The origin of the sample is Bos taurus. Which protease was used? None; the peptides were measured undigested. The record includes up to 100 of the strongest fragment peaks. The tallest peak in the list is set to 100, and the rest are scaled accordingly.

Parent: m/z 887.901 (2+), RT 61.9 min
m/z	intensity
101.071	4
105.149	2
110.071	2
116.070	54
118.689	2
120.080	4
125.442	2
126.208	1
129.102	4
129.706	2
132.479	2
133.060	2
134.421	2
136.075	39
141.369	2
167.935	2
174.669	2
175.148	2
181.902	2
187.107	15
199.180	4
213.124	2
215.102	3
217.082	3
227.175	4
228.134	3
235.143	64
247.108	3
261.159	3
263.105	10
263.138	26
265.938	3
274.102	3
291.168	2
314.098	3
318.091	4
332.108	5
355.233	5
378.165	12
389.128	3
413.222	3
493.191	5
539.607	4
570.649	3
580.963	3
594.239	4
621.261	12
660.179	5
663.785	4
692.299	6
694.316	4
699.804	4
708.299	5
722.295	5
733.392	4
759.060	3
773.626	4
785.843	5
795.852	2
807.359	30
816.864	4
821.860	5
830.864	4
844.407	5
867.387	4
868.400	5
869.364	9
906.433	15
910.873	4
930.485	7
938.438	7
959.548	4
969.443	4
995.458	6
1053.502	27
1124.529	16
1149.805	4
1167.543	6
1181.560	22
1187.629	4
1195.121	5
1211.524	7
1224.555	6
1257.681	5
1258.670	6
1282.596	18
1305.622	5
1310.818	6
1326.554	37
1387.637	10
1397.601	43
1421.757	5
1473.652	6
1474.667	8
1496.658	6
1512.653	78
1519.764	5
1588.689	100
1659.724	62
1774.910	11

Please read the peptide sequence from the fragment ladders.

Precursor at m/z 887.901 and 2+, hence neutral mass 1773.787 Da.

Starting from water plus a proton (19.018), the y series reads from the C-terminus:
y1 116.070: +97.052 = P
y2 187.107: +71.037 = A
y 807.359: +620.252 = an unresolved gap
y 906.433: +99.074 = V
y 1053.502: +147.069 = F
y 1181.560: +128.058 = Q
y 1282.596: +101.036 = T
y 1512.653: +230.057 = maybe D + D
Gap between the last y ion and the whole peptide (MH+): 262.14 = a gap consistent with V + Y

b ladder, starting at 1.007 for a proton, read from the N-terminus:
b2 263.138: +262.131 = a gap consistent with V + Y
b3 378.165: +115.027 = D
b4 493.191: +115.026 = D
b5 594.239: +101.048 = T
b6 722.295: +128.056 = Q
b7 869.364: +147.069 = F
b9 1124.529: +255.165 = a gap consistent with R + V
b 1473.652: +349.123 = a gap consistent with W + Y
b 1588.689: +115.037 = D
b 1659.724: +71.035 = A
The whole peptide (MH+ - H2O) lies 97.06 above the last b ion, matching P

b 1124.529 plus y 807.359 differs from the neutral mass plus two protons by 156.09 = R

Partial sequence: [262.131 Da]DDTQFVR[349.123 Da]DAP.

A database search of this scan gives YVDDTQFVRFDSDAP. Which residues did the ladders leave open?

262.131 = YV (calculated 262.132)
349.123 = FDS (calculated 349.127)
Total: 1773.785 Da calculated, 1773.787 Da from the precursor.

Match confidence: 99%
Annotation: b13+ 1588.69; y13+ 1512.65; a2+ 235.14; b14+ 1659.72; y1+ 116.07; imm(Y) 136.08; y7+ 807.36; y9+ 1053.50; b2+ 263.14; y10+ 1181.56; y11+ 1282.60; b9+ 1124.53; y2+ 187.11; y8+ 906.43; b3+ 378.17; b7+ 869.36; b12+ 13C 1474.67; b12+ 1473.65; b6+ 722.30; b4+ 493.19; b13-H2O++ 785.84; int. DDT 332.11; b5+ 594.24; imm(F) 120.08; imm(Q) 101.07; int. DSD 318.09; int. DDT-H2O 314.10; int. SDA 274.10; int. VD 215.10; int. DSDA 389.13; int. DT 217.08